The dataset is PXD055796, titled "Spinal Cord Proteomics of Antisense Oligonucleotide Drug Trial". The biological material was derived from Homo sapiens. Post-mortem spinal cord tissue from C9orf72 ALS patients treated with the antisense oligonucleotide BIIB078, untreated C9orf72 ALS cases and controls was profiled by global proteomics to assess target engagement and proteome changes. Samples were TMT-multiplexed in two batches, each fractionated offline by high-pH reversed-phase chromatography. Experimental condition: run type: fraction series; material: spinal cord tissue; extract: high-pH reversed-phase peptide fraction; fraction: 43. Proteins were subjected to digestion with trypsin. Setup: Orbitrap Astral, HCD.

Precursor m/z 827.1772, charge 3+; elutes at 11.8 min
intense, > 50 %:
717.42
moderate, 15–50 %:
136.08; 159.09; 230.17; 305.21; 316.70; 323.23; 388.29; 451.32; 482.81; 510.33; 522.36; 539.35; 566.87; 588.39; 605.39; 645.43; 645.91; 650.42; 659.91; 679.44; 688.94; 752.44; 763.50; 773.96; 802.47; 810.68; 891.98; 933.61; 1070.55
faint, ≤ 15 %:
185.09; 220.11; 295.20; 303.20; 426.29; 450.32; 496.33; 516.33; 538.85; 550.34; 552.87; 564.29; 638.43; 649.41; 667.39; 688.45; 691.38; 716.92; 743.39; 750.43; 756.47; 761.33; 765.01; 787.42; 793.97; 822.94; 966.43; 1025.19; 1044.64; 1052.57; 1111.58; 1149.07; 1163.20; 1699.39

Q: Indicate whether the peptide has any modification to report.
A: Yes, it is modified: a TMTpro tag on the N-terminus, a TMTpro tag on K1 and a TMTpro tag on K14.

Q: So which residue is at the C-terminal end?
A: K, that is, lysine.

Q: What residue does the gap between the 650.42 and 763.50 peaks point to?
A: Taking the difference yields 113.08, in agreement with leucine or isoleucine (L/I), residue mass 113.08.

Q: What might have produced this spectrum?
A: (tmtpro)-K(tmtpro)NPALWDLGIIQAK(tmtpro) 0.99

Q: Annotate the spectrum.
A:
y1+ +K(tmtpro): 451.32
y2+ +A: 522.36
y3+ +Q: 650.42
y4+ +I: 763.50
y6+ +GI: 933.61
b2++ +(tmtpro)-K(tmtpro)N: 426.29
b4++ +PA: 510.33
b5++ +L: 566.87
b6++ +W: 659.91
b7++ +D: 717.42
b8++ +L: 773.96
b9++ +G: 802.47
b9-NH3++: 793.97
immonium W: 159.09
cleaved tag: 305.21